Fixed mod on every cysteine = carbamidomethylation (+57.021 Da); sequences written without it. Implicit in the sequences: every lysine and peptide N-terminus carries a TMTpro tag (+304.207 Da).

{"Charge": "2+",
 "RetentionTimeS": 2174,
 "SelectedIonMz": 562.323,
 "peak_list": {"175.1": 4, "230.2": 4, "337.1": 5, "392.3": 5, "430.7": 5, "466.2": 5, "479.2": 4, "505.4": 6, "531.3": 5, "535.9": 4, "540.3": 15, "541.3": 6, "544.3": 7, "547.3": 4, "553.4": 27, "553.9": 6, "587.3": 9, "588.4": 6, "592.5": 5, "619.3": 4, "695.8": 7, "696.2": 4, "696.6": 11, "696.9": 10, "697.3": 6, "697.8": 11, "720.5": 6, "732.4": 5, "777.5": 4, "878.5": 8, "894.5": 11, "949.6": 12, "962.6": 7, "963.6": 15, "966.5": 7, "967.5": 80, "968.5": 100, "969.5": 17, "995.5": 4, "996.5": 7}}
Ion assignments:
- y_1, 175.1
- b_1, 392.3
- b_2, 505.4
- precursor-H2O 2+, 553.4
- b_3, 592.5
- y_6, 619.3
- b_4, 720.5
- y_7, 732.4
- b_5, 777.5
- b_6, 878.5
- b_7, 949.6
Matches:
1. SLSQGTAR (probable)
Intensity explained: 18%
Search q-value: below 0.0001
Species: Streptomyces formicae
Measured neutral mass: 1122.631 Da

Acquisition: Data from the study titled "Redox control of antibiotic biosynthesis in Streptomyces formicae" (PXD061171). The sample was obtained from Streptomyces formicae. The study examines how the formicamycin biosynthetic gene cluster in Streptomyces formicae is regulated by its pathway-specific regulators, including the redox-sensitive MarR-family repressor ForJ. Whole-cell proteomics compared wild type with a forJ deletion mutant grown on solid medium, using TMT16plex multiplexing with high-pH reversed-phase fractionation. Sample conditions: material: whole-cell biomass; medium: SFM agar; time: 5 days growth. The proteins were cleaved with trypsin. Run on Orbitrap Eclipse, fragmented with CID. Expect fragment mass errors of up to 0.5 m/z.